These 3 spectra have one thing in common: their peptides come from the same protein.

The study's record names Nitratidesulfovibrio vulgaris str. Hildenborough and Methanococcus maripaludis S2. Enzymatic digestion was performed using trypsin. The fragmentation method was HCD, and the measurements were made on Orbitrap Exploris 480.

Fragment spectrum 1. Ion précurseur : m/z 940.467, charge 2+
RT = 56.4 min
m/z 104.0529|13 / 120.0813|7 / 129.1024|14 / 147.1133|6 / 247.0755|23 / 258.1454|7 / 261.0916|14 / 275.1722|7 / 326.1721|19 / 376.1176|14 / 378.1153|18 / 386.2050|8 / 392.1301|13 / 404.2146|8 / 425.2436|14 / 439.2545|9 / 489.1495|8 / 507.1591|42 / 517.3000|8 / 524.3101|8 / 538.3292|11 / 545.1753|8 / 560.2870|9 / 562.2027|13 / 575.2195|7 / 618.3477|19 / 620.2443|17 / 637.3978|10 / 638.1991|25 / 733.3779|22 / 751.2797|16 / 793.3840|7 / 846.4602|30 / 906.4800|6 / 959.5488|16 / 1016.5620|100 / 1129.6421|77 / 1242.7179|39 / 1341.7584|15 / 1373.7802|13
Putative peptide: MDMEMILGLIDTLEQK - confident
Assignments: 1016.56 y9 | 1129.64 y10 | 507.16 b4 | 846.46 y7 | 638.20 b5 | 247.08 b2 | 733.38 y6 | 618.35 y5 | 378.12 b3 | 959.55 y8 | 751.28 b6 | 376.12 internal DME | 261.09 internal ME | 129.10 y1-H2O | 1373.78 y12 | 392.13 internal MEM | 104.05 Imm-M | 404.21 y3 | 517.30 y4 | 386.21 y3-H2O | 489.15 b4-H2O | 275.17 y2 | 258.15 y2-NH3 | 147.11 y1

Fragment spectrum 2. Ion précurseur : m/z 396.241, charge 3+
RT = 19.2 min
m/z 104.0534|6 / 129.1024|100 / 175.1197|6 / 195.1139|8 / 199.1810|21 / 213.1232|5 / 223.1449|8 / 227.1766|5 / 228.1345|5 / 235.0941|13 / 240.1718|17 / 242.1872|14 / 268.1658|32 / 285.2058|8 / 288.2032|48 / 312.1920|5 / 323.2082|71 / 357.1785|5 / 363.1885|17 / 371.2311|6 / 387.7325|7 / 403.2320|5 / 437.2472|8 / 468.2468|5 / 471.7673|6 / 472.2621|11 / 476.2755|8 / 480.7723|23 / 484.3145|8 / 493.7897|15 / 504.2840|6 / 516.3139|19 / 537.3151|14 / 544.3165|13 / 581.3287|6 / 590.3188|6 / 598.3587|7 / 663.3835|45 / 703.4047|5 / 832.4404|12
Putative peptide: LIKELNIKTD - confident
Assignments: 480.77 y8²⁺ | 199.18 a2 | 363.19 y3 | 537.32 y9²⁺ | 235.09 y2 | 832.44 y7 | 472.26 y8-NH3²⁺ | 476.28 y4 | 484.31 b4 | 590.32 y5 | 471.77 y8-H2O²⁺ | 371.23 internal IKE | 357.18 internal ELN | 703.40 y6 | 227.18 b2

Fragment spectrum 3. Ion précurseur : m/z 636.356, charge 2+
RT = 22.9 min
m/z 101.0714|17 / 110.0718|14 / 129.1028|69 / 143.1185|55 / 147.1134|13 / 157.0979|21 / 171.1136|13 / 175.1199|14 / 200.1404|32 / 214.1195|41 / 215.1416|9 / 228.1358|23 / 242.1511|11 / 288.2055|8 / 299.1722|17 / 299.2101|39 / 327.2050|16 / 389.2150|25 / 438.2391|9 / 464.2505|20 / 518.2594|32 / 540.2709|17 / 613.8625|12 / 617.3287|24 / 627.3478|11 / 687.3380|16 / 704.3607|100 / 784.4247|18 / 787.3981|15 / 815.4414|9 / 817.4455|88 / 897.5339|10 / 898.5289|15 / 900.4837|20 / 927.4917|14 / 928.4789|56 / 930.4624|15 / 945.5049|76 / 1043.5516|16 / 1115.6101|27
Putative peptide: GVGIQLSVENQK - confident
Assignments: 704.36 y6 | 817.45 y7 | 945.50 y8 | 129.10 a2 | 928.48 y8-NH3 | 143.12 internal GI-CO | 214.12 b3 | 299.21 a4 | 518.26 y4 | 1115.61 y10 | 389.22 y3 | 617.33 y5 | 157.10 b2 | 464.25 y8-H2O²⁺ | 299.17 internal GIQ | 101.07 Imm-Q | 327.21 b4 | 687.34 y6-NH3 | 927.49 y8-H2O | 171.11 internal GI | 147.11 y1 | 627.35 p-H2O²⁺ | 242.15 internal IQ | 438.24 b5-NH3

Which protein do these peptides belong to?
Uncharacterized protein (MMP0292, Q6M0H8, Methanococcus maripaludis).

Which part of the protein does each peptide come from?
MDMEMILGLIDTLEQK (1-16), GVGIQLSVENQK (17-28), LIKELNIKTD (52-61).

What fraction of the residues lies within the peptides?
38 of 61 residues; coverage 62%.